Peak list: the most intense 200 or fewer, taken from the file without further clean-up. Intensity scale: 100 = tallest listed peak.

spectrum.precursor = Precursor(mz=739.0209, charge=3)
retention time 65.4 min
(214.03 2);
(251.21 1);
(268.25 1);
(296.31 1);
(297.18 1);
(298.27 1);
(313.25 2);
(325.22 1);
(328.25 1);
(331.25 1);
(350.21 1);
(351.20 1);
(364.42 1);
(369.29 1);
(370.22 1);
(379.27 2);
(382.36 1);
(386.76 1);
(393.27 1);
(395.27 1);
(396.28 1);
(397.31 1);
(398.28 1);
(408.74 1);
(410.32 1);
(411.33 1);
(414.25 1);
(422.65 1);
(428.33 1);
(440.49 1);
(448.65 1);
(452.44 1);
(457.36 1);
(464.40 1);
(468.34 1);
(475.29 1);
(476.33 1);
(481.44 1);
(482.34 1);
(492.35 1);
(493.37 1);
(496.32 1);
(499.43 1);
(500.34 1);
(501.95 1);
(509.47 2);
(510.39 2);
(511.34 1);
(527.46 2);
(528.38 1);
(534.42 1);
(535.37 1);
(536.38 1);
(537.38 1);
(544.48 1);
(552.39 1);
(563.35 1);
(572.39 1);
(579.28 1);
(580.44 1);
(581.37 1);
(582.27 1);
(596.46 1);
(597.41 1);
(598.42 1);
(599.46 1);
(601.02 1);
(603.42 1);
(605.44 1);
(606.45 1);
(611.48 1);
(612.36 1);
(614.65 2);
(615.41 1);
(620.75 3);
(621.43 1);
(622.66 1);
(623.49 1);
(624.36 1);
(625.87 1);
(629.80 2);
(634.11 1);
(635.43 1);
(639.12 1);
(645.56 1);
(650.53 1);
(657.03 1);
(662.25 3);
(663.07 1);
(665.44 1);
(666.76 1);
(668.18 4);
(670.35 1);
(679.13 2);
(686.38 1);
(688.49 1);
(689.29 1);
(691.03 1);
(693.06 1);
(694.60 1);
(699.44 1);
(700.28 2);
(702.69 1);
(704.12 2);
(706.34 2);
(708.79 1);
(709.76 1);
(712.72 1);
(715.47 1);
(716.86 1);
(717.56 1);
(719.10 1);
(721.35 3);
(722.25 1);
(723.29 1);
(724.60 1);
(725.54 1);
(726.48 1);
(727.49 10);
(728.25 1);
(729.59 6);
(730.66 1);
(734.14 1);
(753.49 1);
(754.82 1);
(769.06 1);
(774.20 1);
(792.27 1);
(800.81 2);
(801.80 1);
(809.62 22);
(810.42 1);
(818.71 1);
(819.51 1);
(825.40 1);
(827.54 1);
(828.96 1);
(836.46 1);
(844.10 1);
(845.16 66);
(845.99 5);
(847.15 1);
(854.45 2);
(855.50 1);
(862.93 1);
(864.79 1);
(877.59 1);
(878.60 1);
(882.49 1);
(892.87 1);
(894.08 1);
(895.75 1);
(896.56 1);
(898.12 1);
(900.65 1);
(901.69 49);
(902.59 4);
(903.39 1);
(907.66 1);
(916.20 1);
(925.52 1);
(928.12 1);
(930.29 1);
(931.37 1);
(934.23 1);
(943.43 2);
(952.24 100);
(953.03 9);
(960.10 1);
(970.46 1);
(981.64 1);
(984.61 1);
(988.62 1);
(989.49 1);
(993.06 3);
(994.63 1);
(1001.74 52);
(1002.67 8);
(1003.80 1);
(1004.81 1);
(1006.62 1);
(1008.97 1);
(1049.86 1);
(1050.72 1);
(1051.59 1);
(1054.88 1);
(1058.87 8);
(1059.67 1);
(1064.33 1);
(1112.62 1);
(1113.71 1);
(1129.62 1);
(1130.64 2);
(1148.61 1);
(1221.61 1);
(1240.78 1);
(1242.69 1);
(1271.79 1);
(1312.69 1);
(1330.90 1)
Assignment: VNVTLAC(+57.02)TEC(+57.02)GDRNYITTK
Chance of being right: 0.99
Lower-ranked matches: none found
Mods: carbamidomethylation on C7 and carbamidomethylation on C10; Precursor mass error: -0.0 ppm; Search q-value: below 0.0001; Measured neutral mass: 2214.041 Da; Order not shown by the fragments: E9-K19
Annotated peaks:
- b2, 214.03
- b5-H2O, 509.47
- y17+++, 668.18
- y11++, 679.13
- y6-H2O, 721.35
- y6-H2O isotope, 722.25
- y12++, 729.59
- y13++, 809.62
- y14++, 845.16
- y15++, 901.69
- y16++, 952.24
- y17++, 1001.74
- y18++, 1058.87

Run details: The sample was taken from Staphylococcus aureus subsp. aureus str. Newman. Enzyme: trypsin. Ions fragmented via CID. Fragment masses are of low resolution, good to about 0.5 m/z.